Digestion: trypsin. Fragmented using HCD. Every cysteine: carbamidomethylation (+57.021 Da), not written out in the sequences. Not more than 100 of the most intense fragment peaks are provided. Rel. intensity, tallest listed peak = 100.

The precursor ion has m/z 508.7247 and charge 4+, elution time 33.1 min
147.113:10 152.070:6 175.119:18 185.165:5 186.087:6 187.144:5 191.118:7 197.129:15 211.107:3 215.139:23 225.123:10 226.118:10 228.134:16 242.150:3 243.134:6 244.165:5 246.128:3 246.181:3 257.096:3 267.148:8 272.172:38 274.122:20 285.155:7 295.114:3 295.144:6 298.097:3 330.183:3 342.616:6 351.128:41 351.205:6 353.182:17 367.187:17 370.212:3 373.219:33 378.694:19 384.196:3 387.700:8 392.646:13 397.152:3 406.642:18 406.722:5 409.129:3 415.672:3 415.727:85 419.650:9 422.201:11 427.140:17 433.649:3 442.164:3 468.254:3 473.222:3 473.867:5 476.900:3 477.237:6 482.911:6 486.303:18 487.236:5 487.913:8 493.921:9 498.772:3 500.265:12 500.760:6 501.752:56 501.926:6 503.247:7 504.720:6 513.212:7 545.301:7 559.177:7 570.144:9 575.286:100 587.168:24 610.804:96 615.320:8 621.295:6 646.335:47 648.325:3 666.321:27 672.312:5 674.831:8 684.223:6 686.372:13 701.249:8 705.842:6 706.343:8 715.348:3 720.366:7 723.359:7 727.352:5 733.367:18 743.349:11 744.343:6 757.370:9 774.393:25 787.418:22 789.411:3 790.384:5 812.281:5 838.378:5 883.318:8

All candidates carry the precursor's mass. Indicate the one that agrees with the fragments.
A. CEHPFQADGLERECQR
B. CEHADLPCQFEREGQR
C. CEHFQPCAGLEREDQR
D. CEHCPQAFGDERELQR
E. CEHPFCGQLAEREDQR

D

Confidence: secure
Peak labels:
| m/z | ion |
|---|---|
| 175.119 | y1 |
| 342.616 | b5²⁺ |
| 351.205 | y5²⁺ |
| 406.642 | b6²⁺ |
| 406.722 | y6-H2O²⁺ |
| 409.129 | b3-H2O |
| 415.727 | y6²⁺ |
| 427.140 | b3 |
| 433.649 | b7-NH3²⁺ |
| 442.164 | b7²⁺ |
| 501.752 | y8²⁺ |
| 545.301 | y4 |
| 559.177 | a4 |
| 575.286 | y9²⁺ |
| 587.168 | b4 |
| 610.804 | y10²⁺ |
| 666.321 | y11-NH3²⁺ |
| 674.831 | y11²⁺ |
| 684.223 | b5 |
| 723.359 | y12²⁺ |
| 812.281 | b6 |
| 883.318 | b7 |